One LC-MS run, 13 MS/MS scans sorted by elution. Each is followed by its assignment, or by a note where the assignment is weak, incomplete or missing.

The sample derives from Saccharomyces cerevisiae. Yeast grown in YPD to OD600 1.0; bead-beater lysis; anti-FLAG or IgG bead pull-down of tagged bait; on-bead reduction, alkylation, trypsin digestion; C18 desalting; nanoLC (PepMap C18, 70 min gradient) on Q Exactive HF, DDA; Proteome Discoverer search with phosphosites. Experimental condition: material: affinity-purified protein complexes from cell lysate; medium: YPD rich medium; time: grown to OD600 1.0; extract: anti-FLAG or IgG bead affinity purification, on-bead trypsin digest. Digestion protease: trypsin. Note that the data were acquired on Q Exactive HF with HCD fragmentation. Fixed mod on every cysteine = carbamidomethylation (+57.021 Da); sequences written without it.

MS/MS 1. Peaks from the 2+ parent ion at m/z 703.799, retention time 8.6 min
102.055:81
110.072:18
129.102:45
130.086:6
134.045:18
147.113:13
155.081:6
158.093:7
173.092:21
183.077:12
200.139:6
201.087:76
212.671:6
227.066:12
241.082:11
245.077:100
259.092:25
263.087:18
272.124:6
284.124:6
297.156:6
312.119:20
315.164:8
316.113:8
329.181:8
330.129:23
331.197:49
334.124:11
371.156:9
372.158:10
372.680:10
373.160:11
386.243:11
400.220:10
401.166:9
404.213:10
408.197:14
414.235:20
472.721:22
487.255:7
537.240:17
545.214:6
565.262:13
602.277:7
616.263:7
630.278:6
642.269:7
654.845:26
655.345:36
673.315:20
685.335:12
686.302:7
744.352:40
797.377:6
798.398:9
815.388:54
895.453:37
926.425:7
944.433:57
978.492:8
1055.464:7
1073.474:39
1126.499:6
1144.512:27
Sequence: KAEASGEAAEEAED
ID confidence: near certain, 99%
Annotation:
  245.08 y2-18
  102.06 immonium E
  201.09 int AE
  944.43 b10
  815.39 b9
  744.35 b8
  1073.47 b11
  1144.51 b12
  259.09 int EE
  330.13 int AEE
  472.72 b10^2
  173.09 int AE-28
  312.12 int AEE-18
  673.32 b7
  134.05 y1
  263.09 y2
  537.24 b11^2
  408.20 b9^2
  183.08 int AE-18
  241.08 int EE-18
  334.12 y3
  400.22 b4
  372.68 b8^2
  401.17 int EAAE
  316.11 y3-18
  329.18 b3
  926.43 b10-18
  487.26 b5
  1055.46 b11-18
  200.14 b2
  1126.50 b12-18
  797.38 b9-18
  272.12 int AEA

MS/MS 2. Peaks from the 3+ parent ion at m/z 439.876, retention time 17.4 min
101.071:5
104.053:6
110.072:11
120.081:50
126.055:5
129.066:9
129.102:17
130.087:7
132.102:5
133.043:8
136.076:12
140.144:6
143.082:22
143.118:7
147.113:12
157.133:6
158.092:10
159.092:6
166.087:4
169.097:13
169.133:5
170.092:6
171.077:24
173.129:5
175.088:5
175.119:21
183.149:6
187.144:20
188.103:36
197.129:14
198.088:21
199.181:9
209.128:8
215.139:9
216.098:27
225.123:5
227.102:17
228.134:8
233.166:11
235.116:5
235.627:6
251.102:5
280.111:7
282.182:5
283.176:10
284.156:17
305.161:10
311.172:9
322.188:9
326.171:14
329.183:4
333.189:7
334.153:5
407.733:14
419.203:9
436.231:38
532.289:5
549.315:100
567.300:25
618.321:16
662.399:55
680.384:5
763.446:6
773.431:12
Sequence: GSCFWLPHGTR
ID confidence: likely, 80%
Next best: something unlisted (long shot, 20%)
Annotation:
  120.08 immonium F
  567.30 y5
  175.12 y1
  284.16 y5^2
  110.07 immonium H
  158.09 y1-17
  133.04 immonium C(cam)
  333.19 y3
  235.63 y4^2
  159.09 immonium W
  680.38 y6

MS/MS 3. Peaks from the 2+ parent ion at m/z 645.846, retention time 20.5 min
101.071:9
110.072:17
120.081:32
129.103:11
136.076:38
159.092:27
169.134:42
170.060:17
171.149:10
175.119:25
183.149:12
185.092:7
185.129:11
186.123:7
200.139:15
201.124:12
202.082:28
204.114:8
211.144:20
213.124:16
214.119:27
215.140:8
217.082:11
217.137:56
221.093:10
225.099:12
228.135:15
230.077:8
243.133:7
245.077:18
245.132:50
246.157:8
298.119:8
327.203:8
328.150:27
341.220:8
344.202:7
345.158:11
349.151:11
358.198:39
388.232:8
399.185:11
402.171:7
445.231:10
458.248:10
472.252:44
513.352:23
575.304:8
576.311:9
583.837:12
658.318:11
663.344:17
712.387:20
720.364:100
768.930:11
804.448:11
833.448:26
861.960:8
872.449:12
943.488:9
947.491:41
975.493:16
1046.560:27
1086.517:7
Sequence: LMVNIGSTATGAR
ID confidence: near certain, 99%
Annotation:
  720.36 y8
  217.14 a2
  245.13 b2
  947.49 y10
  1046.56 y11
  833.45 y9
  175.12 y1
  663.34 y7
  345.16 int MVN
  458.25 b4
  576.31 y6
  246.16 y2
  327.20 int VNI
  344.20 b3

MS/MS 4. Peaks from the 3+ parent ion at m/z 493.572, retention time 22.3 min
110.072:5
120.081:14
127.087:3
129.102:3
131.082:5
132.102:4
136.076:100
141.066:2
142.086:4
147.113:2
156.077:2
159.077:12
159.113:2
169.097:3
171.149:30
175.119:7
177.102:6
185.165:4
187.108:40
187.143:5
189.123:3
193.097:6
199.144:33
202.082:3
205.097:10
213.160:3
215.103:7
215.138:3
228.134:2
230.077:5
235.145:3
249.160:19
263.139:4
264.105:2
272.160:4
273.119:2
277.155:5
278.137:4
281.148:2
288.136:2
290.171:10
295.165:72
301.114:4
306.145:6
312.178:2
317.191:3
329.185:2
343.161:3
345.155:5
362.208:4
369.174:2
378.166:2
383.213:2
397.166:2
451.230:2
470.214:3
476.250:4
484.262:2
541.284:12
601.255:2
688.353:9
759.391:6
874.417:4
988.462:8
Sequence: DVYINDAFGTAHR
ID confidence: near certain, 99%
Annotation:
  136.08 immonium Y
  187.11 a2
  249.16 int YI-28
  120.08 immonium F
  541.28 y5
  159.08 int GT
  205.10 int FG
  688.35 y6
  988.46 y9
  175.12 y1
  215.10 b2
  306.15 int FGT
  177.10 int FG-28
  759.39 y7
  131.08 int GT-28
  230.08 int ND
  110.07 immonium H
  277.16 int YI
  263.14 int VY
  301.11 int NDA
  874.42 y8
  202.08 int ND-28
  343.16 int IND
  235.15 int VY-28
  383.21 y3
  228.13 int IN
  484.26 y4
  312.18 y2
  378.17 b3
  141.07 int GT-18
  288.14 int FGT-18

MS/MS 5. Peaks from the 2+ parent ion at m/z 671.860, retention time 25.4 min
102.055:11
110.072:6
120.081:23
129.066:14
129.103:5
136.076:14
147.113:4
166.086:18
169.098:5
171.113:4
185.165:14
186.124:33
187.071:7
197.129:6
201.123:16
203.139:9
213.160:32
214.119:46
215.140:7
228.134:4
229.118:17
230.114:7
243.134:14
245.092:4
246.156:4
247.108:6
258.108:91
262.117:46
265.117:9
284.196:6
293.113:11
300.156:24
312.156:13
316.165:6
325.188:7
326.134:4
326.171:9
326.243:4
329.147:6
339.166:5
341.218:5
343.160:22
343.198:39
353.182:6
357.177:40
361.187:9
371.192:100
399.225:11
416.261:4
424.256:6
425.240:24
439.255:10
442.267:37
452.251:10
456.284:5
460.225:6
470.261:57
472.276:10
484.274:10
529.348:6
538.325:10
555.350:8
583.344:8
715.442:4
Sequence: DLGNNNSVLAVAR
ID confidence: toss-up, 55%
Next best: something unlisted (toss-up, 45%)
Annotation:
  229.12 b2
  201.12 a2
  472.28 y9^2
  529.35 y5
  416.26 y4
  246.16 y2
  715.44 y7

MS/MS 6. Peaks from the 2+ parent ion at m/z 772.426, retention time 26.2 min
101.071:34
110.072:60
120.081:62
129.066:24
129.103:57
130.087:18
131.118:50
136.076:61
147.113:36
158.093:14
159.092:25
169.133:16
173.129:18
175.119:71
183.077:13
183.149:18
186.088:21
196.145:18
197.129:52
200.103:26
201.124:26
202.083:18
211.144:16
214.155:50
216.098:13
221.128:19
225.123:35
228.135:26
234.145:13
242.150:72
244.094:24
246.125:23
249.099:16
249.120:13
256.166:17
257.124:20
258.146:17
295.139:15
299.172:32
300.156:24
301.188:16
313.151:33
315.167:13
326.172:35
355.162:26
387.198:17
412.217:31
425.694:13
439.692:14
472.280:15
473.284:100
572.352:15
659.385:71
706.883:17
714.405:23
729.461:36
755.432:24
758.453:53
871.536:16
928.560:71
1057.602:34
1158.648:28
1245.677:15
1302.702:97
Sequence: IQGSTEGLVSVGAVAR
ID confidence: near certain, 99%
Annotation:
  473.28 y5
  1302.70 y14
  242.15 b2
  659.39 y7
  928.56 y10
  175.12 y1
  758.45 y8
  214.16 a2
  225.12 b2-17
  101.07 immonium Q
  1057.60 y11
  299.17 b3
  1158.65 y12
  228.14 int VGA
  300.16 int EGL
  706.88 y15-18^2
  871.54 y9
  572.35 y6
  1245.68 y13
  158.09 y1-17
  315.17 int SVGA

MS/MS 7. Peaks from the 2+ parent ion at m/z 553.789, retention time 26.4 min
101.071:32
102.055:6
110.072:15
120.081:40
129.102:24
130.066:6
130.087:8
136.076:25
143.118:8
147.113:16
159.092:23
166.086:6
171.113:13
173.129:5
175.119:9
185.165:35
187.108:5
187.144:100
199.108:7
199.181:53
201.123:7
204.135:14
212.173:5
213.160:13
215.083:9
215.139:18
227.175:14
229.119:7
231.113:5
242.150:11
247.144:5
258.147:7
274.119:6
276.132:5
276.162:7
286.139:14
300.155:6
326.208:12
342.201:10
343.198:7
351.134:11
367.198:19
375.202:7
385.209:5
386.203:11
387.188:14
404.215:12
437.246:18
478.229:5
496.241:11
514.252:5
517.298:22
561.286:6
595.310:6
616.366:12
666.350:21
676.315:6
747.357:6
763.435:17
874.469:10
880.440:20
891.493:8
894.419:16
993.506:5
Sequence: IVFADADLDK
ID confidence: very likely, 95%
Annotation:
  120.08 immonium F
  185.17 a2
  129.10 y1-18
  147.11 y1
  894.42 y8
  213.16 b2
  130.09 y1-17
  747.36 y7
  561.29 y5
  676.32 y6

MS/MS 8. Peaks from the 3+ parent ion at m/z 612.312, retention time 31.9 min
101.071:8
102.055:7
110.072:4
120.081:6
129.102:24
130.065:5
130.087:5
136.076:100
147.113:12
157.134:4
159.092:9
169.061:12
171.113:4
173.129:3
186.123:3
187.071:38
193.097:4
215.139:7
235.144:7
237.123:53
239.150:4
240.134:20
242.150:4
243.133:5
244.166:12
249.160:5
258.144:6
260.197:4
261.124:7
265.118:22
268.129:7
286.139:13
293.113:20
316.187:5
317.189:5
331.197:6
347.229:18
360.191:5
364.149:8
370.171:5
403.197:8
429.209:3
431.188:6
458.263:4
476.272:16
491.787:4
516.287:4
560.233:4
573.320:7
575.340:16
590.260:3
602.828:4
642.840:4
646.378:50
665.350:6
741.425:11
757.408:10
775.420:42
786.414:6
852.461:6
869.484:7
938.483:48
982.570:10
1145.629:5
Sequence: QTDHKEGVYEAVESLK as its M+2 isotope
ID confidence: very likely, 90%
Annotation:
  136.08 immonium Y
  646.38 y6
  938.48 y8
  775.42 y7
  187.07 int EG
  129.10 y1-18
  265.12 int YE-28
  240.13 int KE-18
  293.11 int YE
  347.23 y3
  476.27 y4
  575.34 y5
  286.14 int EGV
  169.06 int EG-18
  147.11 y1
  757.41 y7-18
  101.07 a1
  364.15 int YEA
  268.13 int EGV-18
  102.06 immonium E
  258.14 int KE
  130.09 y1-17
  370.17 b6^2
  458.26 y4-18
  260.20 y2
  110.07 immonium H
  171.11 int AV

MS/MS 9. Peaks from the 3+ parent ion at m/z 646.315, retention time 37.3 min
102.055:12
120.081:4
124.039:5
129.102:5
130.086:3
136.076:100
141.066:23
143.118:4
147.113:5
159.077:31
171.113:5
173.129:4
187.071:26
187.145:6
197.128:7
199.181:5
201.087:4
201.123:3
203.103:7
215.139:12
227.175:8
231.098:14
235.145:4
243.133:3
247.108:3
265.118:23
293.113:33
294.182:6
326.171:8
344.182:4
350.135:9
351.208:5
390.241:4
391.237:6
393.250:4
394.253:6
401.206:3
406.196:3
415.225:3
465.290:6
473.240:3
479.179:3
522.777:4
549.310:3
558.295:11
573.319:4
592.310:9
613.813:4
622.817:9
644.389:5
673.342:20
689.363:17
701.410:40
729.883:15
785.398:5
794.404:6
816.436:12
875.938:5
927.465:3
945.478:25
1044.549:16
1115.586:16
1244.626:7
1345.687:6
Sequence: GEYELTEAVEDGPRPFK
ID confidence: near certain, 99%
Annotation:
  136.08 immonium Y
  701.41 y6
  293.11 int EY
  159.08 a2
  187.07 b2
  945.48 y8
  265.12 int EY-28
  673.34 y12^2
  1044.55 y9
  1115.59 y10
  729.88 y13^2
  231.10 int TE
  816.44 y7
  102.06 immonium E
  215.14 int LT
  558.30 y10^2
  350.14 b3
  622.82 y11^2
  326.17 int ELT-18
  197.13 int LT-18
  1244.63 y11
  203.10 int TE-28
  1345.69 y12
  294.18 y2
  187.15 int LT-28
  391.24 y3
  794.40 y14^2
  644.39 y5
  351.21 y6^2
  875.94 y15^2
  785.40 y14-18^2
  129.10 y1-18
  171.11 int AV
  147.11 y1
  201.09 int EA
  522.78 y9^2
  143.12 int AV-28
  120.08 immonium F
  613.81 y11-18^2
  344.18 int ELT
  243.13 int EL
  927.47 y8-18
  406.20 int YEL
  479.18 b4
  130.09 y1-17
  401.21 int TEAV
  473.24 y8^2

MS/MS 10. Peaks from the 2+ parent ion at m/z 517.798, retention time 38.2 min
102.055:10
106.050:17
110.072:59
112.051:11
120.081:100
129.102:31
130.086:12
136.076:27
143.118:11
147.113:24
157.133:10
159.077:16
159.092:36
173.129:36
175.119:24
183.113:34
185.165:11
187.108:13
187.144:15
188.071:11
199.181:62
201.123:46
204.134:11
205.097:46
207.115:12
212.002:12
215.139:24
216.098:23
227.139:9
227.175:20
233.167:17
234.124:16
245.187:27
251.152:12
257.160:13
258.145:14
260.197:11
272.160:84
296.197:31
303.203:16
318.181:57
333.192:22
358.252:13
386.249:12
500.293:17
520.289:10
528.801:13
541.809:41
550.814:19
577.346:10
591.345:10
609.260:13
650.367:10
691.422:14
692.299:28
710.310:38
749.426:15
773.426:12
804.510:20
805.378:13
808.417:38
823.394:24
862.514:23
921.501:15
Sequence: LLDFNTALK
ID confidence: toss-up, 60%
Next best: something unlisted (toss-up, 40%)
Annotation:
  120.08 immonium F
  199.18 a2
  808.42 y7
  129.10 y1-18
  147.11 y1
  227.18 b2
  921.50 y8
  130.09 y1-17
  260.20 y2

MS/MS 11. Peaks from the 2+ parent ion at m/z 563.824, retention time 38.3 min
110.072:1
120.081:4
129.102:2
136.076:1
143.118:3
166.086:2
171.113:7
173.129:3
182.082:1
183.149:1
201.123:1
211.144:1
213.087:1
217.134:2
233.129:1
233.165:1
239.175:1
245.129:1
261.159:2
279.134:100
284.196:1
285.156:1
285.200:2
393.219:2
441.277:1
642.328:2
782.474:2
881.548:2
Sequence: none found

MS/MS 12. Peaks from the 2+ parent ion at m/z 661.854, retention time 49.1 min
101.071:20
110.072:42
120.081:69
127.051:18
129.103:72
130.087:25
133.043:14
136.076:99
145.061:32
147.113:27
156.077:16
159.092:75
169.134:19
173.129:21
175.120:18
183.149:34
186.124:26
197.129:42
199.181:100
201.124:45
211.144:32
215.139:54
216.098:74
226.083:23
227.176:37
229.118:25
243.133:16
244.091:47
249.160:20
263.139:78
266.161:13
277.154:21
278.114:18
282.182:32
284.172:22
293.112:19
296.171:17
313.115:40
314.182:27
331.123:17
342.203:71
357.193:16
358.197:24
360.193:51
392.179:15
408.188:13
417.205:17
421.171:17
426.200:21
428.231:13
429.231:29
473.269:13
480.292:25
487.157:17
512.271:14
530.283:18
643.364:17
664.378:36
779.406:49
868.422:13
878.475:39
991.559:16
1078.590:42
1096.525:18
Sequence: ILDLYEQGKPF
ID confidence: toss-up, 40%
Next best: something unlisted (toss-up, 60%)
Annotation:
  199.18 a2
  136.08 immonium Y
  263.14 y2
  342.20 b3
  120.08 immonium F
  227.18 b2
  314.18 int QGK
  426.20 y7-17^2
  101.07 immonium Q
  1096.53 y9
  421.17 int YEQ
  392.18 int DLY
  868.42 y7

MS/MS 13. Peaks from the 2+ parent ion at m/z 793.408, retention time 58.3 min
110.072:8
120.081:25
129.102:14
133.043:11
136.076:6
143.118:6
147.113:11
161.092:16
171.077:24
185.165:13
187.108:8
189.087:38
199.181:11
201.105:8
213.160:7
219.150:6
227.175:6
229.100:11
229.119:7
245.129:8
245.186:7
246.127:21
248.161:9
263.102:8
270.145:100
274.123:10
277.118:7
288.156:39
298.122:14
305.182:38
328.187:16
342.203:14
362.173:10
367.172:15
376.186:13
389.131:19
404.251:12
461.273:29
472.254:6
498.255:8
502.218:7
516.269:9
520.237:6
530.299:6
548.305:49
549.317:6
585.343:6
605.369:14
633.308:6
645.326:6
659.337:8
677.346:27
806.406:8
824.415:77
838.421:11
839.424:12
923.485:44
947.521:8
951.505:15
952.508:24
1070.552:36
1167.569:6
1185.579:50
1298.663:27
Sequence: TSVLDFVFESGVGTK
ID confidence: near certain, 99%
Annotation:
  270.15 b3-18
  824.42 y8
  1185.58 y11
  548.31 y6
  923.49 y9
  288.16 b3
  305.18 y3
  189.09 b2
  1070.55 y10
  461.27 y5
  1298.66 y12
  677.35 y7
  120.08 immonium F
  171.08 b2-18
  328.19 int VLD
  161.09 a2
  129.10 y1-18
  185.17 int VL-28
  376.19 int LDF
  404.25 y4
  147.11 y1
  362.17 int DFV
  248.16 y2
  516.27 b5
  187.11 int SV
  263.10 int DF
  659.34 y7-18
  806.41 y8-18
  498.26 b5-18
  213.16 int VL
  277.12 int FE
  229.12 int LD
  530.30 y6-18
  645.33 b6-18
  1167.57 y11-18